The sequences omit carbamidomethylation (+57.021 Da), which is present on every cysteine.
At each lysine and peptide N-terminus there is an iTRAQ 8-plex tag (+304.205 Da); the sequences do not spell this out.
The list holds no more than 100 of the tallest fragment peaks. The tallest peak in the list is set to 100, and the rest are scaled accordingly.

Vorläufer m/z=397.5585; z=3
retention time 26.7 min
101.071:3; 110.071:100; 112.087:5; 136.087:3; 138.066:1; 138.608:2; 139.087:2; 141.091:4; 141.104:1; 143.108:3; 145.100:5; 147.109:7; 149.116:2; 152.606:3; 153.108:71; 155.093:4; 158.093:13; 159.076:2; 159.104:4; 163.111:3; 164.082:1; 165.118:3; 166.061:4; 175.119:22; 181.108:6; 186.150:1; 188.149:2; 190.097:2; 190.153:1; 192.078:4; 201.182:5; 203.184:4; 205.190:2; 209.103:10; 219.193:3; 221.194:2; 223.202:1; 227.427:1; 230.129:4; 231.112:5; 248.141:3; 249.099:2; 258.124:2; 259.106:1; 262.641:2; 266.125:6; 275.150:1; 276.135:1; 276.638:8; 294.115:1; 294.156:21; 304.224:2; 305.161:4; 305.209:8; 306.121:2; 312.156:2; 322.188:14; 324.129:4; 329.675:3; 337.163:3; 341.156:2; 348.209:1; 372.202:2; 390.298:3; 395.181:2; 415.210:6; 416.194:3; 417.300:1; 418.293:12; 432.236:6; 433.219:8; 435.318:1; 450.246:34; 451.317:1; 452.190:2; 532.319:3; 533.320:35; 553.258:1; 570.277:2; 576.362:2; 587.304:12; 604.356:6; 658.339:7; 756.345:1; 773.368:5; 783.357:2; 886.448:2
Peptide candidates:
1) IDAHQFR | 99%
Molecular formula: C46[13C]7H83N16[15N]O14
Precursor mass error: +2.2 ppm
Bonds covered: 6 of 6
Observed mass: 1189.654 Da
Assignments: {"175.119": "y_1 +R", "322.188": "y_2 +F", "450.246": "y_3 +Q", "587.304": "y_4 +H", "294.156": "y_4^2", "658.339": "y_5 +A", "329.675": "y_5^2", "773.368": "y_6 +D", "418.293": "b_1 +I", "533.320": "b_2 +D", "604.356": "b_3 +A", "158.093": "y_1-NH3", "305.161": "y_2-NH3", "432.236": "y_3-H2O", "433.219": "y_3-NH3", "570.277": "y_4-NH3", "756.345": "y_6-NH3", "390.298": "a_1", "576.362": "a_3", "181.108": "internal AH-CO", "209.103": "internal AH", "248.141": "internal QF-CO", "266.125": "internal HQ", "276.135": "internal QF", "324.129": "internal DAH", "337.163": "internal AHQ", "452.190": "internal DAHQ", "101.071": "Q immonium", "110.071": "H immonium", "112.087": "R-NH3 immonium"}

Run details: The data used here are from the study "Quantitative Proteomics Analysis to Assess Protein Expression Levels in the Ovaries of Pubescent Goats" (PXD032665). Organism of origin: Capra hircus. Sample conditions: strain: Anhui white goat; material: ovary; itraq mix: prepubertal and pubertal ovaries. Protease for the digest: trypsin. Instrument for these spectra: Q Exactive HF.